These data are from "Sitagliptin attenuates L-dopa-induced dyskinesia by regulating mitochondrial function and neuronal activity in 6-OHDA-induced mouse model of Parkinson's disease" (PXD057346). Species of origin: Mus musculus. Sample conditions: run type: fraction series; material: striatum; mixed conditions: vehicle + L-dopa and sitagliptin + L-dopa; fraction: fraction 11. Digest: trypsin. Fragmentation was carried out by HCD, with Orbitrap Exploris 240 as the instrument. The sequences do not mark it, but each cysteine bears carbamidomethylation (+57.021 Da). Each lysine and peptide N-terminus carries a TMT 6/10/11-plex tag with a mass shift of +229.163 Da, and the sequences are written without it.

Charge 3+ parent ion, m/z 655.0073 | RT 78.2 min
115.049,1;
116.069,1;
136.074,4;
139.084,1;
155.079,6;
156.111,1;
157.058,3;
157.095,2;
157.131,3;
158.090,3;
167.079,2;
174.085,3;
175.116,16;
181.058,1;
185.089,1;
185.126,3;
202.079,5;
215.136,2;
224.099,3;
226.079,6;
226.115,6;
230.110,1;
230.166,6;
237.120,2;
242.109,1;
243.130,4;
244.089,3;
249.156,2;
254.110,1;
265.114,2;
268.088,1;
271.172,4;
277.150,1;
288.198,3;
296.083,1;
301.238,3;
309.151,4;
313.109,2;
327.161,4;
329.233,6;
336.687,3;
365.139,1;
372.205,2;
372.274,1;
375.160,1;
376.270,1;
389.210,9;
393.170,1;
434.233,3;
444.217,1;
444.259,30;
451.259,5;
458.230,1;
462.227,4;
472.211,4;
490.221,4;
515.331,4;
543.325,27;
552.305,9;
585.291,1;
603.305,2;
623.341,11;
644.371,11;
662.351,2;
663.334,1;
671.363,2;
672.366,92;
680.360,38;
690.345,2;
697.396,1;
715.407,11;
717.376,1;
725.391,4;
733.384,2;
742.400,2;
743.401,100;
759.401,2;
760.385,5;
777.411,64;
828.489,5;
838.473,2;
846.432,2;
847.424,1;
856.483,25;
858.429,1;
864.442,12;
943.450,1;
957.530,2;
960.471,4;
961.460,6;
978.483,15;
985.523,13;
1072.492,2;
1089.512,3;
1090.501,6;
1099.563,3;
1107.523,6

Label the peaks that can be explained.
y1 +R (175.116), y2 +I (288.198), y3 +Y (451.259), y4 +T (552.305), y5 +A (623.341), y6 +G (680.360), y7 +P (777.411), y7^2 (389.210), y8 +S (864.442), y9 +N (978.483), y10 +E (1107.523), y14^2 (760.385), b1 +V (329.233), b2 +D (444.259), b3 +V (543.325), b4 +E (672.366), b5 +A (743.401), b6 +L (856.483), b7 +E (985.523), b8 +N (1099.563), y1-NH3 (158.090), y2-NH3 (271.172), y3-NH3 (434.233), y6-H2O (662.351), y6-NH3 (663.334), y7-H2O (759.401), y8-H2O (846.432), y8-NH3 (847.424), y9-H2O (960.471), y9-NH3 (961.460), y10-H2O (1089.512), y10-NH3 (1090.501), b5-H2O (725.391), b6-H2O (838.473), a1 (301.238), a3 (515.331), a4 (644.371), a5 (715.407), a6 (828.489), a7 (957.530), internal PG (155.079), internal SP-CO (157.095), internal AL-CO (157.131), internal SP-H2O (167.079), internal NS-CO (174.085), internal SP (185.089), internal AL (185.126), internal NS (202.079), internal LE-CO (215.136), internal SPG-H2O (224.099), internal EN-H2O (226.079), internal PGA (226.115), internal GAT (230.110), internal TY-CO (237.120), internal SPG (242.109), internal LE (243.130), internal EN (244.089), internal YI-CO (249.156), internal TY (265.114), internal YI (277.150), internal PGAT (327.161), internal GATY (393.170), internal PGATY (490.221), internal PGATYI (603.305), imm. Y (136.074), cleaved tag (230.166)

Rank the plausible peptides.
{"VDVEALENSPGATYIR": "very high"}

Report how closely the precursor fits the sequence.
Expected m/z 655.0160; deviation -13.3 ppm.

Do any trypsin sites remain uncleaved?
No, none.

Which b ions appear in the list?
b1, b2, b3, b4, b5, b6, b7 and b8.